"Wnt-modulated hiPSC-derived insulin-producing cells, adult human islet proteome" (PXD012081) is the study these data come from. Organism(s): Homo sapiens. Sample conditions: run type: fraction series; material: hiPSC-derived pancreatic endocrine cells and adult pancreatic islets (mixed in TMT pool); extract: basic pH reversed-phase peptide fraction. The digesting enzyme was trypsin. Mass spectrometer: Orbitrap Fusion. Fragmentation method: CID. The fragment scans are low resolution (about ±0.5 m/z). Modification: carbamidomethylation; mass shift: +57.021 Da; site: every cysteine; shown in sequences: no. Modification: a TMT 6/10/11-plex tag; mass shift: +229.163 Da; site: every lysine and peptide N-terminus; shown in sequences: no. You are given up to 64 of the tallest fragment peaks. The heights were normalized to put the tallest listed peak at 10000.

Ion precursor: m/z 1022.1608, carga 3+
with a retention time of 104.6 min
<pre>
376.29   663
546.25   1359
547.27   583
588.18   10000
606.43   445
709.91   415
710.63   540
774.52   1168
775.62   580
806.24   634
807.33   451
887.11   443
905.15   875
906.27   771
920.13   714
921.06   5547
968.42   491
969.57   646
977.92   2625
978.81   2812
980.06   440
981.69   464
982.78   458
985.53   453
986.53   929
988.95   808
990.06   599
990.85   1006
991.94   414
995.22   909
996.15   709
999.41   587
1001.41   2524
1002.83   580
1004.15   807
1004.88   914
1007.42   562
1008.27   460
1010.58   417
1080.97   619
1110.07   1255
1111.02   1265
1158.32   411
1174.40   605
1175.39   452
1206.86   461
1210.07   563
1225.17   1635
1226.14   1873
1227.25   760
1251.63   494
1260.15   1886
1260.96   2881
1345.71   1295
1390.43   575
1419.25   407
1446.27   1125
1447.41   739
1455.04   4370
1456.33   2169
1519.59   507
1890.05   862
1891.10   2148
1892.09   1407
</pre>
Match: GSGDTSNFDDYEEEDIRVSITEK
Match confidence: 99%
Calculated monoisotopic mass: 3063.4562 Da; Mass error: +1.4 ppm; Share of listed intensity explained: 43%; Cleavages seen: 10 of 22; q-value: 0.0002; Protein's organism: Homo sapiens; Observed mass: 3063.461 Da
What each peak is:
  546.25 b4
  547.27 b4 isotope
  588.18 y8++ or y3-H2O
  709.91 y10++
  774.52 y11++
  806.24 y5
  905.15 y6
  920.13 y13++
  921.06 y22-NH3+++ or y22-H2O+++
  977.92 y14++
  995.22 b8
  996.15 b8 isotope
  1110.07 b9
  1174.40 y8
  1175.39 y8 isotope
  1225.17 b10
  1260.15 y19++
  1345.71 y21++